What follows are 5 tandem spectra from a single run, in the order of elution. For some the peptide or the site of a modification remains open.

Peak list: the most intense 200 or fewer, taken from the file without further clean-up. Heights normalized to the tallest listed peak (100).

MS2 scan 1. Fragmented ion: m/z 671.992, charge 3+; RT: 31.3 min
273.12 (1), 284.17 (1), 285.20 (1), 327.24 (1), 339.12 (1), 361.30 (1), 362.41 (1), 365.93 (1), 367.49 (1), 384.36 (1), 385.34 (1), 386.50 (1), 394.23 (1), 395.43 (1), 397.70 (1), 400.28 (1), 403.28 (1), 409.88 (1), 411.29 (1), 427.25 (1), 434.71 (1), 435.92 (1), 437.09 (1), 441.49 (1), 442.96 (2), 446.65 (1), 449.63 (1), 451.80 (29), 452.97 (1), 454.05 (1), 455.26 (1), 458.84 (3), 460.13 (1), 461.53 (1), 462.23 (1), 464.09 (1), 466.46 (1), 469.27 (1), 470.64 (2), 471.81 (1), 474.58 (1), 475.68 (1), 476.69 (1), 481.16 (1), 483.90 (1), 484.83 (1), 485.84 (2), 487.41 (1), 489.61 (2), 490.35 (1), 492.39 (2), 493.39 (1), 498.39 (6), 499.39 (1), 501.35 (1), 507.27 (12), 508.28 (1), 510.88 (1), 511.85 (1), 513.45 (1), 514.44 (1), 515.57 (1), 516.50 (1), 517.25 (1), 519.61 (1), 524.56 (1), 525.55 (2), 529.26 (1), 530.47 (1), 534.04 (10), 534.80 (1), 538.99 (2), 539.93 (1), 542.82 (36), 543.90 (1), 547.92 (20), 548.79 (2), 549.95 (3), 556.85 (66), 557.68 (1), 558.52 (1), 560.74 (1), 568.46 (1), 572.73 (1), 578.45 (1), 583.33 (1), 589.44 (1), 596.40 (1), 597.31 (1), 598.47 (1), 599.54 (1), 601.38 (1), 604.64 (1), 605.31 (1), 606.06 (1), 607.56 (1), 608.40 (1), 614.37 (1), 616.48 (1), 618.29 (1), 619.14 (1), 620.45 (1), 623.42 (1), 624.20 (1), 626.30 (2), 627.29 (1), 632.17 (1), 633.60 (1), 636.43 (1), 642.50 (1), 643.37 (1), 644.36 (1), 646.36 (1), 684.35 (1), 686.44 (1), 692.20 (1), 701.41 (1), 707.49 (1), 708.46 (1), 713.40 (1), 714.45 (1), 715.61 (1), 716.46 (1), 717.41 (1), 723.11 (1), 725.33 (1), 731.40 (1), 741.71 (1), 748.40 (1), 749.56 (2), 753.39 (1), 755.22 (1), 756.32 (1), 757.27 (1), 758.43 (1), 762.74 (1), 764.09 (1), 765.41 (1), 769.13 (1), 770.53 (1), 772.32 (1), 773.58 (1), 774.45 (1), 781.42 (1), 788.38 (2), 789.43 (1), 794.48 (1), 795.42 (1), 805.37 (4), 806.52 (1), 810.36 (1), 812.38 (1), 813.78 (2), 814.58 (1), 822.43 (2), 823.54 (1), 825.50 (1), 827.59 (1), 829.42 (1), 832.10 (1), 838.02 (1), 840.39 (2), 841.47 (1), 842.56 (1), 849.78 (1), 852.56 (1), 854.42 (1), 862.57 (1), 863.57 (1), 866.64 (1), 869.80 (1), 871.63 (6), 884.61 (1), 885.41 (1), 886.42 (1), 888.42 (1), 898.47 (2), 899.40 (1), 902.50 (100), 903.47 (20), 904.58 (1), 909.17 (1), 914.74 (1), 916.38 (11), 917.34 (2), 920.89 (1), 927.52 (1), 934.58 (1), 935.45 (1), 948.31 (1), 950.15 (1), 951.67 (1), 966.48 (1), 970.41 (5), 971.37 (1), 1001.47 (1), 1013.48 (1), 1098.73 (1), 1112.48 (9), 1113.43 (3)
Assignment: SGQS(+27.99)EDRQPVPGQQMTLK
P(correct): 0.70
Other contenders: S(+27.99)GQSEDRQPVPGQQMTLK, 0.10; (+27.99)-SGQSEDRQPVPGQQMTLK, 0.05
The doubt is over which residue is modified.
Peak labels under the best match:
451.80 y8++
458.84 b8++
498.39 b9-H2O++
507.27 b9++
542.82 y14+++
547.92 b10-H2O++
549.95 y10++
556.85 b10++
871.63 y15++
902.50 y8+
903.47 y8+ isotope
916.38 b8+
917.34 b8+ isotope
1112.48 b10+
1113.43 b10+ isotope

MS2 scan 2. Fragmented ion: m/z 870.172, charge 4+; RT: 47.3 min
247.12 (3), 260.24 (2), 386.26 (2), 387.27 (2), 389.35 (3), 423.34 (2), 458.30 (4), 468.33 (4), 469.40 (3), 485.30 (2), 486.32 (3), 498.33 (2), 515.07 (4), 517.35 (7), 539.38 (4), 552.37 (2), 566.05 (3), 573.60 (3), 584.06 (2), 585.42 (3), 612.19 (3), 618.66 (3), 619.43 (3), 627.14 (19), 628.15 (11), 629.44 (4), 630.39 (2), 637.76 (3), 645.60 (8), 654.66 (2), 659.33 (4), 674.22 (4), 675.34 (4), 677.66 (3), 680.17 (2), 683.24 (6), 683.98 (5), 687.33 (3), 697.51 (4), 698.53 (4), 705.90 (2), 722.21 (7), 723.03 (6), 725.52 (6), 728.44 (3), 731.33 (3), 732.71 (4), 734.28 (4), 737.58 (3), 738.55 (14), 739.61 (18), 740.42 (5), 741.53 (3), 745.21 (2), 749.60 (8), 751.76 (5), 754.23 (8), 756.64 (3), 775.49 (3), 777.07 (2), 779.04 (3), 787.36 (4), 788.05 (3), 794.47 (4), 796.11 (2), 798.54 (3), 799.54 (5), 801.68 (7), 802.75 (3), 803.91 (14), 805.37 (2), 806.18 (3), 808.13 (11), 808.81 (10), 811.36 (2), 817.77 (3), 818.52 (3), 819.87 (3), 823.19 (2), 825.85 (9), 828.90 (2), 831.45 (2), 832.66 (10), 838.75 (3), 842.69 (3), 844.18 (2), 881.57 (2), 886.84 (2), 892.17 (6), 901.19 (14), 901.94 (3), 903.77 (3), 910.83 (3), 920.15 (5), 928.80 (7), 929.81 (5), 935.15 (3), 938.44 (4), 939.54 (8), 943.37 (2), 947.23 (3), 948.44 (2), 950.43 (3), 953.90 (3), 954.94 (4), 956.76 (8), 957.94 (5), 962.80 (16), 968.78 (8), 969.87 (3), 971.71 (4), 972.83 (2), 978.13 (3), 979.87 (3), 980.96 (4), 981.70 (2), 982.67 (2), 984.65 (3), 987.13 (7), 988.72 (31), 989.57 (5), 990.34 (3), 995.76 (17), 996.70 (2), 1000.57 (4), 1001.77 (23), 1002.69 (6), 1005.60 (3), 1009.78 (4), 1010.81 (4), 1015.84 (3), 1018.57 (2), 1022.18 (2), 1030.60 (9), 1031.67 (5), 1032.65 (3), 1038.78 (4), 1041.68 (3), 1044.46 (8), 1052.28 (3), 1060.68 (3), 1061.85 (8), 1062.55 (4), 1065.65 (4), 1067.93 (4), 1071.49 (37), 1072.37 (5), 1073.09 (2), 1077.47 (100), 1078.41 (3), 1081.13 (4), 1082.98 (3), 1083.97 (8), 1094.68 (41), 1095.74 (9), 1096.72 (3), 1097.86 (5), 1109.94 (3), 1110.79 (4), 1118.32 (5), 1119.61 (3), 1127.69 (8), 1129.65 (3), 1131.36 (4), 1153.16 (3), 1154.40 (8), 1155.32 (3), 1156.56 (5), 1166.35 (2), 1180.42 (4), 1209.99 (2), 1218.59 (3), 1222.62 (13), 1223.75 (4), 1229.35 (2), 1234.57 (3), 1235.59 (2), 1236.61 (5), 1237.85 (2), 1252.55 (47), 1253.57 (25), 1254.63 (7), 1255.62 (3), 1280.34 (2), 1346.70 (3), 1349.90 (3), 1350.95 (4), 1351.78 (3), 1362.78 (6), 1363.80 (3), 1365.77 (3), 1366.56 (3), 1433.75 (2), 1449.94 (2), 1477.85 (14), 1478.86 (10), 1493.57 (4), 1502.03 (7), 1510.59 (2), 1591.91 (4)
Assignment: unknown

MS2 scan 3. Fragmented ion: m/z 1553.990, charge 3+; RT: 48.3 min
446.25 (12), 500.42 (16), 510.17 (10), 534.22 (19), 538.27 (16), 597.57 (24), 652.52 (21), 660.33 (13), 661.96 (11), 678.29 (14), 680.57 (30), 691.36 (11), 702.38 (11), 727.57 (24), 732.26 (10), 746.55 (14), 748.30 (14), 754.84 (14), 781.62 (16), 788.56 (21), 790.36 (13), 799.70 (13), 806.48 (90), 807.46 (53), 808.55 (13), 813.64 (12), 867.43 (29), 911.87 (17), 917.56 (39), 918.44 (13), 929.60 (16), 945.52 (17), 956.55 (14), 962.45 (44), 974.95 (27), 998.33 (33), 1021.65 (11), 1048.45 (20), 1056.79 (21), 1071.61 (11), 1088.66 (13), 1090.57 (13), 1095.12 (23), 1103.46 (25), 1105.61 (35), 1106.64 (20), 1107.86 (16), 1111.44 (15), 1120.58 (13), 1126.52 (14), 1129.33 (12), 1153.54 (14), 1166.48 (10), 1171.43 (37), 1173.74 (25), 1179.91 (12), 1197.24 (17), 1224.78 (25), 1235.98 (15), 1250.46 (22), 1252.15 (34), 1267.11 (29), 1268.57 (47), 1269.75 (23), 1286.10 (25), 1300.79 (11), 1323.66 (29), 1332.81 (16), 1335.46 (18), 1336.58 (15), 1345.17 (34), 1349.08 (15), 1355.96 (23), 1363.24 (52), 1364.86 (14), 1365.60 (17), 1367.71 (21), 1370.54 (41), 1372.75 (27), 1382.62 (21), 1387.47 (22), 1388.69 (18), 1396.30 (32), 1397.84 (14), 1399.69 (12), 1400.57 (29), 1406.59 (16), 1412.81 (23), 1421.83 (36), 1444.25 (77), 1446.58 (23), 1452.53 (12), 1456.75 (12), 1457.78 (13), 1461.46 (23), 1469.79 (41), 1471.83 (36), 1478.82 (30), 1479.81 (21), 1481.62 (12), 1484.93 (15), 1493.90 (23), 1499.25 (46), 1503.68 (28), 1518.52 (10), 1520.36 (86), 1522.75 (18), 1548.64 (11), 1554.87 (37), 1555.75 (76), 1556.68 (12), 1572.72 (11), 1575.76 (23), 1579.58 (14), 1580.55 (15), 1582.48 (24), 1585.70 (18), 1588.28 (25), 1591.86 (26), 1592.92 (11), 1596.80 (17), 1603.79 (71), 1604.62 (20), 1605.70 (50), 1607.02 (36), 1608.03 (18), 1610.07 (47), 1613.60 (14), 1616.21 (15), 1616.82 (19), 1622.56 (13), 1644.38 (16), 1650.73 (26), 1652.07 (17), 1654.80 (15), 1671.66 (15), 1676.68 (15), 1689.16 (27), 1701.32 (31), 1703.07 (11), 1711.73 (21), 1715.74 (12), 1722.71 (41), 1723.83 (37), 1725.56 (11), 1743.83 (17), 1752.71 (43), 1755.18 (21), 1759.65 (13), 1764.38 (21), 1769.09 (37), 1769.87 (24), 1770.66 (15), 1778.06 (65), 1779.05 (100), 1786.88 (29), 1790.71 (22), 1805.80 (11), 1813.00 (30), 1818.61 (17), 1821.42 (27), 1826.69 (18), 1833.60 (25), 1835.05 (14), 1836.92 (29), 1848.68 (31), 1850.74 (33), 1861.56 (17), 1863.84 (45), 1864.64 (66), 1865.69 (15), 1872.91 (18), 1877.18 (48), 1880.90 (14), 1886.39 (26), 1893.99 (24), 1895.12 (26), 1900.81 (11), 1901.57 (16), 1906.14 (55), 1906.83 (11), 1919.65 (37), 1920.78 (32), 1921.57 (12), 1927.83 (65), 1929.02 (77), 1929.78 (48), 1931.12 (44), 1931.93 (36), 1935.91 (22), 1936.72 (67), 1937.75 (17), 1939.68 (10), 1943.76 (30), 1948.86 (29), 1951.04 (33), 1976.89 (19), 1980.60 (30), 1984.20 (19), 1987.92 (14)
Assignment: MFTTAPDQVDKEDEDFQESNKMHSMN(+0.98)GFMYGNQPGLTMC(+57.02)K
P(correct): 0.65
Other contenders: MFTTAPDQVDKEDEDFQ(+0.98)ESNKMHSMNGFMYGNQPGLTMC(+57.02)K, 0.10; MFTTAPDQVDKEDEDFQESN(+0.98)KMHSMNGFMYGNQPGLTMC(+57.02)K, 0.10
The doubt is over which residue is modified.
Peak labels under the best match:
534.22 b5-H2O+
806.48 y7+
807.46 y7+ isotope
1048.45 y9+
1105.61 y10+
1106.64 y10+ isotope
1268.57 y11+
1269.75 y11+ isotope
1370.54 y35+++
1396.30 y24++
1399.69 y12+
1469.79 y25++
1471.83 b25++
1478.82 b13+
1479.81 b13+ isotope
1591.86 y27++
1603.79 y14+
1604.62 y14+ isotope
1722.71 b15+
1723.83 b15+ isotope
1778.06 y30++ or b30++
1863.84 b32++
1927.83 b33++
1936.72 y17+
1937.75 y17+ isotope
1948.86 y33++

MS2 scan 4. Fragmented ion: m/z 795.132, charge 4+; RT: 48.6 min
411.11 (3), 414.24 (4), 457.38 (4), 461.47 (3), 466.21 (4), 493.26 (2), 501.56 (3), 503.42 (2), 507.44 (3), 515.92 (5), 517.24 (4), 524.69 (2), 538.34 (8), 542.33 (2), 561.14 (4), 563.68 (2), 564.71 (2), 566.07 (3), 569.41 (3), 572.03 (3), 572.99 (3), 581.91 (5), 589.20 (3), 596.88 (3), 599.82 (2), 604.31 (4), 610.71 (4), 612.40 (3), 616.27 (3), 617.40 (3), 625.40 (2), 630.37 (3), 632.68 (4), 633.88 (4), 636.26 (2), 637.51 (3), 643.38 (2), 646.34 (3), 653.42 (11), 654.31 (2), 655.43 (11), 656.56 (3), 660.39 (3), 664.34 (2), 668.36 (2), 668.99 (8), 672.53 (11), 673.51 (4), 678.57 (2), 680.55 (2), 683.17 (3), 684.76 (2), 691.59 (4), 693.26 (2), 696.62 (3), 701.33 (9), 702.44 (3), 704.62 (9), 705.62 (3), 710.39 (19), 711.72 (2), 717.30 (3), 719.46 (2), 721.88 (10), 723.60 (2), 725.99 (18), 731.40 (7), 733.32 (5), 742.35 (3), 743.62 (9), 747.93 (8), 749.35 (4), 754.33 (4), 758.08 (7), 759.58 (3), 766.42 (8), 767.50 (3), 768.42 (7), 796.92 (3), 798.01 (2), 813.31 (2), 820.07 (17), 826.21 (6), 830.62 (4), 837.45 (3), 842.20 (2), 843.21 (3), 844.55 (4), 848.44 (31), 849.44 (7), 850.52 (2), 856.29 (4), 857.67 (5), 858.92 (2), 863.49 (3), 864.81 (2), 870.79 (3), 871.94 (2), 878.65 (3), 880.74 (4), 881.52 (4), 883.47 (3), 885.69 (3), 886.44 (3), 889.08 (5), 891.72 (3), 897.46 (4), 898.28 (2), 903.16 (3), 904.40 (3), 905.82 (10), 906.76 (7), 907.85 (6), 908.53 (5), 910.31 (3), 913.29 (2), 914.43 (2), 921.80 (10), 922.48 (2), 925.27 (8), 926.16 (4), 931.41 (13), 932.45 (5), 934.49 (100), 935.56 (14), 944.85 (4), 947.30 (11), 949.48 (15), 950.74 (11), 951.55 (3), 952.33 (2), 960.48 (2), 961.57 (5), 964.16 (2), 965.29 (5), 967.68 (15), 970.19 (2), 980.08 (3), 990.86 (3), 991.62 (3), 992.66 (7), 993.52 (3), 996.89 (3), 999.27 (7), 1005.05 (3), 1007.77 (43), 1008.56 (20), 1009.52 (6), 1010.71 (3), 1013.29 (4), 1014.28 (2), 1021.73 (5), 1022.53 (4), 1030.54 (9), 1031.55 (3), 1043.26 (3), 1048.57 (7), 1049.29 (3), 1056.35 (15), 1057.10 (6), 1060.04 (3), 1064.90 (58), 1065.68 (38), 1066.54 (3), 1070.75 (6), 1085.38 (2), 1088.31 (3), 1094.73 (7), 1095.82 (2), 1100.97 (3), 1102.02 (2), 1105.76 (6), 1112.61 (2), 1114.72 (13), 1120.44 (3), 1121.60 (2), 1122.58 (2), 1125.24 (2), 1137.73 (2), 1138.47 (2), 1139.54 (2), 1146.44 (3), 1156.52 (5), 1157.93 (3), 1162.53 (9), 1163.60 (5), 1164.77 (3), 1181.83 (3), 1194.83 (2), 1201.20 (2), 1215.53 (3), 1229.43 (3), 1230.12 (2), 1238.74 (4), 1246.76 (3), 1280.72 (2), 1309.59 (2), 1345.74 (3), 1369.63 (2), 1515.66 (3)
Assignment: LYHSEAFTVNFGDTEEAKKQIN(+0.98)DYVEK at M+1
P(correct): 0.90
Other contenders: nothing close
Modified residues: deamidation on N22; Calculated mass: 3175.4986 Da; Order taken from the database: L1-Y2, S4-E5, F7-T8, D13-Q20, Y24-K27
Peak labels:
414.24 b3+
538.34 y4+
630.37 b5+
653.42 y5+
654.31 y5+ isotope
655.43 b11++
672.53 y17+++
701.33 b6+
702.44 b6+ isotope
710.39 y18+++
743.62 y19+++
768.42 y6+
848.44 b7+ or y14++
881.52 y7+
905.82 y15++
921.80 y24+++
931.41 b8-H2O+
932.45 b8-H2O+ isotope
934.49 y16++
949.48 b8+
967.68 y25+++
1007.77 y17++
1030.54 b9-H2O+
1031.55 b9-H2O+ isotope
1048.57 b9+
1064.90 y18++
1114.72 y19++
1162.53 b10+
1163.60 b10+ isotope

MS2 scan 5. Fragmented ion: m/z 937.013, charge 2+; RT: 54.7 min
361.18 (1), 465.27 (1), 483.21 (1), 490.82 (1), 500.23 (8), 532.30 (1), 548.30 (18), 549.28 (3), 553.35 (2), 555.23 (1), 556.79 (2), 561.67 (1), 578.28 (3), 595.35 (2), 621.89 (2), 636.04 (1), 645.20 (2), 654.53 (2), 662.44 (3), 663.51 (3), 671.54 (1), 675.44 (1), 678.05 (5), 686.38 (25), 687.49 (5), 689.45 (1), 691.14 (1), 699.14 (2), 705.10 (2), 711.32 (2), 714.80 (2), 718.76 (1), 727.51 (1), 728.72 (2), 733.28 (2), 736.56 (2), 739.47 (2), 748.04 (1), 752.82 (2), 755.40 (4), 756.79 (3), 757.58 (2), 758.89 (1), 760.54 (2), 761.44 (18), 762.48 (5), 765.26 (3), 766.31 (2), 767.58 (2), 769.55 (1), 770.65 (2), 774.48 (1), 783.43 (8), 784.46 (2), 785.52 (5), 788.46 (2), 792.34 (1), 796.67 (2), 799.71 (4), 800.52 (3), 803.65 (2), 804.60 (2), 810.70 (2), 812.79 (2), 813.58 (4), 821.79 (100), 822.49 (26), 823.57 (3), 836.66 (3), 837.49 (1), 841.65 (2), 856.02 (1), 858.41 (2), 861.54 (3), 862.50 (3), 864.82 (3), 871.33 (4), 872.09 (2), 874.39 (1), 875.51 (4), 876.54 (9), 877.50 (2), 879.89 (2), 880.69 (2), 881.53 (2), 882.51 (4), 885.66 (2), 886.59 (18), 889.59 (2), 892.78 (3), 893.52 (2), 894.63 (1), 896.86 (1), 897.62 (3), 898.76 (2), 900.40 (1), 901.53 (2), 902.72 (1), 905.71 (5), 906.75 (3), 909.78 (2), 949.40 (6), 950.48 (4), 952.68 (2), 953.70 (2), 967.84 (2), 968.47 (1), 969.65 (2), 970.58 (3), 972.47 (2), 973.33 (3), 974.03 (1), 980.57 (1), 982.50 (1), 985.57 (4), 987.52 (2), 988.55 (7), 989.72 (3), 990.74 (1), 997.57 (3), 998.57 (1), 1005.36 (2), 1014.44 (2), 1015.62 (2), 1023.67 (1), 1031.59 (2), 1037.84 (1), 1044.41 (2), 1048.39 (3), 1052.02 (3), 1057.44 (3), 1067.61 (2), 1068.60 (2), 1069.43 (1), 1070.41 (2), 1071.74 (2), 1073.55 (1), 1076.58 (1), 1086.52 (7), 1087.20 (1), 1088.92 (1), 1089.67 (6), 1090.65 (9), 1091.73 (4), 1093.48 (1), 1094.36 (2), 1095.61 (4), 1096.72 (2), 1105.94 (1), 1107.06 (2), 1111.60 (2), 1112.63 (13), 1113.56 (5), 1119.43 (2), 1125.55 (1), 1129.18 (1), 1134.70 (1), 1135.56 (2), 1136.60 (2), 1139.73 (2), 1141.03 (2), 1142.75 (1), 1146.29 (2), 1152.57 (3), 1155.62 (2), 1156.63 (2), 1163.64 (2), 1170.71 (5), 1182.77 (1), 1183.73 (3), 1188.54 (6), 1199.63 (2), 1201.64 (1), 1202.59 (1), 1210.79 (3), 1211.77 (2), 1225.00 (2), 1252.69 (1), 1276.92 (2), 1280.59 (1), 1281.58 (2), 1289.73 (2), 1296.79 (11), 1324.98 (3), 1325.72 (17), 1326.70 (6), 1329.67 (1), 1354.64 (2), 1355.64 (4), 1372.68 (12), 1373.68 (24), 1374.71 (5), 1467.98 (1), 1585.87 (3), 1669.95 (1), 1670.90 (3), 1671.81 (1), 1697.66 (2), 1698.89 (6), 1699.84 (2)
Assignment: TELRPGETLN(+0.98)VNFLLR
P(correct): 0.70
Other contenders: TELRPGETLNVN(+0.98)FLLR, 0.25
The doubt is over which residue is modified.
Peak labels under the best match:
500.23 b4+
548.30 y4+
549.28 y4+ isotope
662.44 y5+
755.40 a7+
761.44 y6+
762.48 y6+ isotope
783.43 b7+
784.46 b7+ isotope
821.79 y14++
876.54 y7+
877.50 y7+ isotope
886.59 y15++
997.57 b9+
998.57 b9+ isotope
1090.65 y9+
1091.73 y9+ isotope
1095.61 b10-NH3+
1096.72 b10-NH3+ isotope
1112.63 b10+
1113.56 b10+ isotope
1325.72 b12+
1326.70 b12+ isotope
1373.68 y12+
1374.71 y12+ isotope
1585.87 b14+
1670.90 a15+
1698.89 b15+
1699.84 b15+ isotope

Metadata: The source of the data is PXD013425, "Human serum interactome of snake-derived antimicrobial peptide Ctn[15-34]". Sample: Homo sapiens. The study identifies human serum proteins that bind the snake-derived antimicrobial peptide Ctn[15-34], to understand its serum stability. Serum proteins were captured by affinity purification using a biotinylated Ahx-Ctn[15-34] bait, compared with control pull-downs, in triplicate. Proteolysis was carried out with trypsin. Spectra were recorded on LTQ Orbitrap Velos using CID fragmentation. Fragments were measured at unit resolution, so match them within 0.5 m/z.